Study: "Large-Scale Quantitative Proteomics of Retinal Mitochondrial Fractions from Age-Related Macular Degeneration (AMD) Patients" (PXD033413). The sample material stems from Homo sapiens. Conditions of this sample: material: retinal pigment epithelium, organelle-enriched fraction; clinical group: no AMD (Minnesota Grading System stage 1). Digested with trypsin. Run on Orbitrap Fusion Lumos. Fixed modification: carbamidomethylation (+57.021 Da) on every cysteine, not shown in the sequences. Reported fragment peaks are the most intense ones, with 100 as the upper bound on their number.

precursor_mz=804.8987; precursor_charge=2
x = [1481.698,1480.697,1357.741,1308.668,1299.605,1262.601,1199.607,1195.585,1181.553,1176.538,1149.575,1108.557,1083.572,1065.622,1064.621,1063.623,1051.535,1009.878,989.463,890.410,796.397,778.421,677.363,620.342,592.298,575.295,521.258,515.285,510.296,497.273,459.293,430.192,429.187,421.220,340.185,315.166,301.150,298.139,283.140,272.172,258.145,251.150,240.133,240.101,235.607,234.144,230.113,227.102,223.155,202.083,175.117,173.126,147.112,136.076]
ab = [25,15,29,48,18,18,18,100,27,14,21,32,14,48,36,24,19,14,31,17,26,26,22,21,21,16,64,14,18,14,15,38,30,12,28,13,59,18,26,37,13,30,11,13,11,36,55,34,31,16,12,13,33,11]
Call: KGELSMEDVWSLSK
ID confidence: confident
Modifications: none
Elemental formula: C70H113N17O24S
Monoisotopic mass: 1607.7865 Da
Share of listed intensity explained: 21%
Bond coverage: 8 of 13
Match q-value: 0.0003
Taxon: Homo sapiens
Neutral mass: 1607.783 Da
Stretches of unproven order: G2-E3, M6-D8, W10-L12
Ion assignments: 147.112 = y1, 234.144 = y2, 298.139 = b3-NH3, 315.166 = b3, 497.273 = b5-H2O, 515.285 = b5, 620.342 = y5, 796.397 = prec-NH3++, 890.410 = b8, 989.463 = b9, 1181.553 = y10, 1480.697 = y13, 1481.698 = y13 13C